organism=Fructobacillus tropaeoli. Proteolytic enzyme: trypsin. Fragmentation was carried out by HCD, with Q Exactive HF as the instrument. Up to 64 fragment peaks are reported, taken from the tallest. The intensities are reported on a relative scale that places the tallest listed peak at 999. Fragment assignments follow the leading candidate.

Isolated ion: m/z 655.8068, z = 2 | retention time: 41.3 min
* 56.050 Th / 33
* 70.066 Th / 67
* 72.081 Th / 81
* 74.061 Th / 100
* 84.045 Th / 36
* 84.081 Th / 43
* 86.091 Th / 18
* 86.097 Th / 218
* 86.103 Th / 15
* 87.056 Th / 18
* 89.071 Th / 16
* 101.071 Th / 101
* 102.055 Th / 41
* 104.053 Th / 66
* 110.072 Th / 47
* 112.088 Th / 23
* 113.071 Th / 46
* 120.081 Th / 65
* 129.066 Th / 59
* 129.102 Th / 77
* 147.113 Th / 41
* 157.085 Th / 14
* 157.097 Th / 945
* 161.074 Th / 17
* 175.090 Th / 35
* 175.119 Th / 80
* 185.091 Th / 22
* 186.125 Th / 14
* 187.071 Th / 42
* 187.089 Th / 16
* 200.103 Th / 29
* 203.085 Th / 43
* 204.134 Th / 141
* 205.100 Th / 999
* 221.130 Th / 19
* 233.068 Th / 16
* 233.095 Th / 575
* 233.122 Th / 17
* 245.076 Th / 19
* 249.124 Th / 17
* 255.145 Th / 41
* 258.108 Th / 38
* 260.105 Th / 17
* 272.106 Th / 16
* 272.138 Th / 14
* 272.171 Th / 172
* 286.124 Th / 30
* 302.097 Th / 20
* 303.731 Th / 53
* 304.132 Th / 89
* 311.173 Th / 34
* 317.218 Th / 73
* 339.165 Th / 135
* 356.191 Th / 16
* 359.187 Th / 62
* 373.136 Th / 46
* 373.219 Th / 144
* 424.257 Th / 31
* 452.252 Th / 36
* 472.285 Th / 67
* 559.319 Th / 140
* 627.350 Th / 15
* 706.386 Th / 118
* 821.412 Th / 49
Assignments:
y1 175.12
y2 272.17
y3 373.22
y4 472.29
y5 559.32
y6 706.39
y7 821.41
b2 233.10
b3 304.13
y2-NH3 255.15
y3-NH3 356.19
b3-H2O 286.12
a1 74.06
a2 205.10
int(AG-CO) 101.07
int(AG) 129.07
int(MA-CO) 175.09
int(GE) 187.07
int(MA) 203.09
int(ED) 245.08
int(AGE) 258.11
int(MAG) 260.11
int(GED) 302.10
int(AGED) 373.14
Imm-P 70.07
Imm-V 72.08
Imm-E-H2O 84.05
Imm-E 102.06
Imm-M 104.05
Imm-R-NH3 112.09
Imm-F 120.08
Candidates:
1. TMAGEDFSVTPR - 99%
PTMs: none; Calculated mass: 1309.5973 Da; Explained intensity: 60%; Protein match: Type I restriction enzyme endonuclease subunit (R53137_KAKDMLNK_01138, A0ABM9MXR0); Protein positions: 758-769; Taxon: Fructobacillus tropaeoli; Precursor neutral mass: 1309.599 Da; Stretches of unproven order: T1-M2, G4-E5